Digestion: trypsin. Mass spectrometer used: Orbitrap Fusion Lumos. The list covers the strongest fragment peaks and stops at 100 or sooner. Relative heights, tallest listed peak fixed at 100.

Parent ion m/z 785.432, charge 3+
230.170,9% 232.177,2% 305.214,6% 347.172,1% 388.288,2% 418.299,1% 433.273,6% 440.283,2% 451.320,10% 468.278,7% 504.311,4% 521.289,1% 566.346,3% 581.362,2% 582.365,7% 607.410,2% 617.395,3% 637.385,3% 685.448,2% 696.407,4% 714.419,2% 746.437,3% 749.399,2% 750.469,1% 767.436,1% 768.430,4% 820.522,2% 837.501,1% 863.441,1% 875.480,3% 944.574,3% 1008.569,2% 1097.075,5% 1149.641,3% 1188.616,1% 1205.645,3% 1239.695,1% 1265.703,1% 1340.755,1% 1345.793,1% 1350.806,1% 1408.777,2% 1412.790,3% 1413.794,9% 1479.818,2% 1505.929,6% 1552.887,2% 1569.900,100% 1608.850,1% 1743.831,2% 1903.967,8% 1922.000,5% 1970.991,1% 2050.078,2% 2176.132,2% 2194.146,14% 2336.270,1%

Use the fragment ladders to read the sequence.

Converting the precursor at m/z 785.432 (3+) to neutral mass gives 2353.274 Da.

y ions read from the C-terminal end; the starting point is water plus a proton (19.018):
y1 451.320: +432.302 = K(+304.21)
y2 566.346: +115.026 = D
y3 637.385: +71.039 = A
y4 750.469: +113.084 = L/I
y5 837.501: +87.032 = S
y? 1149.641: +312.140 = unidentified residues
y? 1479.818: +330.177 = unidentified residues
y? 1608.850: +129.032 = E
y? 1922.000: +313.150 = unidentified residues
Taking the last y ion from MH+ leaves 432.28 = Q with the terminal +304.21

b ladder, read from the N-terminal end, beginning with a proton (1.007):
b1 433.273: +432.266 = Q with the terminal +304.21
b2 504.311: +71.038 = A
b3 617.395: +113.084 = L/I
b4 746.437: +129.042 = E
b5 875.480: +129.043 = E
b? 1205.645: +330.165 = unidentified residues
b? 1903.967: +698.322 = unidentified residues
The last b ion falls 432.30 short of MH+ minus water, which corresponds to K(+304.21)

From these steps alone: [+304.2071]-QALEE<330.165><312.140>SLADK[+304.2071]. Any L could be I.

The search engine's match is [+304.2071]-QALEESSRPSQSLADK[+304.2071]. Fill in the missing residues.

- SSR: calculated 330.165, observed 330.165
- PSQ: calculated 312.143, observed 312.140
Calculated mass 2353.273 Da; observed 2353.274 Da.

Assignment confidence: near certain
Ion assignments: {"305.21": "whole tag", "433.27": "b1", "451.32": "y1", "504.31": "b2", "566.35": "y2", "617.40": "b3", "637.39": "y3", "746.44": "b4", "750.47": "y4", "837.50": "y5", "875.48": "b5", "1149.64": "y8", "1188.62": "b8-NH3", "1205.65": "b8", "1479.82": "y11", "1608.85": "y12", "1903.97": "b15", "1922.00": "y15"}